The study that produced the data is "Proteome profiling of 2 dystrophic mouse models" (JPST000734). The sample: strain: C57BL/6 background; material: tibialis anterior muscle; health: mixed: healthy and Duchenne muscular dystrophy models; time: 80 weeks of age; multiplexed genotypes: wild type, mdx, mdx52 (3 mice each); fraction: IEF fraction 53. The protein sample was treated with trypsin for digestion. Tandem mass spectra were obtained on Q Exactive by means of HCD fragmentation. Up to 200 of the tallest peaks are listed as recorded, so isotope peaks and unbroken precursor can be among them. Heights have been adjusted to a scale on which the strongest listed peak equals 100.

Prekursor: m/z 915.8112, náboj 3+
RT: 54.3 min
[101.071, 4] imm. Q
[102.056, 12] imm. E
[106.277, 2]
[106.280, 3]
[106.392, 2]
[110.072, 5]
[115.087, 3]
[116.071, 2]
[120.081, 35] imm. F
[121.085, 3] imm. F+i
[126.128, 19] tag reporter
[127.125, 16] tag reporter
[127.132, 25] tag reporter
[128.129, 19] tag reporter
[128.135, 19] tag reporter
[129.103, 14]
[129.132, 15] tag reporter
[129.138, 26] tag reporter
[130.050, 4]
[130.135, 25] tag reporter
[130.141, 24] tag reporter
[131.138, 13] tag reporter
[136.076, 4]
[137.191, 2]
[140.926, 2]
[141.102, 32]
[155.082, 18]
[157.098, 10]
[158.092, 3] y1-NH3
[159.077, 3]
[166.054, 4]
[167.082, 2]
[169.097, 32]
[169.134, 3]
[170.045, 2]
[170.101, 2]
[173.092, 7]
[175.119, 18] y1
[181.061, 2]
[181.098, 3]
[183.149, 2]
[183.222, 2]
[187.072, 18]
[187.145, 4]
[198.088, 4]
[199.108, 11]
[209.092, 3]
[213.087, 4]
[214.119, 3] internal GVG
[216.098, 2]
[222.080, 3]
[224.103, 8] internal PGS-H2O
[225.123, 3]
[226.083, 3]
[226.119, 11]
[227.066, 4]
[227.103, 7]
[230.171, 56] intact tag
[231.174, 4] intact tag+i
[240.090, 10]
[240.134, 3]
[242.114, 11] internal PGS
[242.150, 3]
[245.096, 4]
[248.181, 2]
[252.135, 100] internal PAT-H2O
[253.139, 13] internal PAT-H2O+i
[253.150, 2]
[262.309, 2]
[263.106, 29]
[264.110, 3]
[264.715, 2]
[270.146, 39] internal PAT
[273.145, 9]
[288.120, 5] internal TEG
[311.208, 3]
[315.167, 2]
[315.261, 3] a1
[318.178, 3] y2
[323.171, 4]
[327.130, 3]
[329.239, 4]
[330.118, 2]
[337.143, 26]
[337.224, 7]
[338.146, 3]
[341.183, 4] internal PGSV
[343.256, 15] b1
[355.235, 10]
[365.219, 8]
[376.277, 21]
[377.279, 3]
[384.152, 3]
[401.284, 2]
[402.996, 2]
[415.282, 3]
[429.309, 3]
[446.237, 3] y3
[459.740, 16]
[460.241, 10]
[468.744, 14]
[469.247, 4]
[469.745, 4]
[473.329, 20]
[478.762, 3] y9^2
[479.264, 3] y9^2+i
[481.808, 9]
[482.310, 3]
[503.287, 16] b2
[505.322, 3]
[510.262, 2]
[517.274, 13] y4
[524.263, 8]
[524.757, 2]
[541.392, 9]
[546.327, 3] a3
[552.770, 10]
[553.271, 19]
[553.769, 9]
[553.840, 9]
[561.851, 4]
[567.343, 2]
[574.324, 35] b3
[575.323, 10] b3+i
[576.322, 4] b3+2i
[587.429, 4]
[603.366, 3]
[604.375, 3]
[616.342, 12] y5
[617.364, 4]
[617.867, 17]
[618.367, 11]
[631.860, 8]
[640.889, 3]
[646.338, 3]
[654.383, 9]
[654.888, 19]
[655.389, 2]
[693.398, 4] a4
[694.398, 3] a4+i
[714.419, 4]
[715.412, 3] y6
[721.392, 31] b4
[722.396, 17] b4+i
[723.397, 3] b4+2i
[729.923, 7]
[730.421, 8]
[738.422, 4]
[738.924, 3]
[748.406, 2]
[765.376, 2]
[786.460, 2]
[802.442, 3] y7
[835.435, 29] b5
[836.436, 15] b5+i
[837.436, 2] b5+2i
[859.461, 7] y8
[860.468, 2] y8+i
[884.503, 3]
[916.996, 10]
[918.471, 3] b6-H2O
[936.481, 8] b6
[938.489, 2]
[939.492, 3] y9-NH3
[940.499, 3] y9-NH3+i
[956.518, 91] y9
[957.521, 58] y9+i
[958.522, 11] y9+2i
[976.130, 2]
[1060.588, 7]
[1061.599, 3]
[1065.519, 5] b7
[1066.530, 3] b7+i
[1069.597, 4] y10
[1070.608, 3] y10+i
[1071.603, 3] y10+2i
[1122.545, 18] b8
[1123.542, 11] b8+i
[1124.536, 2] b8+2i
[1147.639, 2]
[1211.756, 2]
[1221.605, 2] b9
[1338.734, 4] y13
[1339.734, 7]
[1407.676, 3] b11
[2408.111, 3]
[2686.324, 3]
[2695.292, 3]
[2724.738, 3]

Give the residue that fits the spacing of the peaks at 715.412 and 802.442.
The observed gap, 87.030, agrees with the residue mass of serine (S), 87.032.

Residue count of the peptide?
The peptide has 24 residues.

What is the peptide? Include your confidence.
[+229.1629]-IC[+57.0215]AFNTEGVGEPATIPGSVVAQE[+14.0157]R
Posterior probability: 0.90
Runners-up: none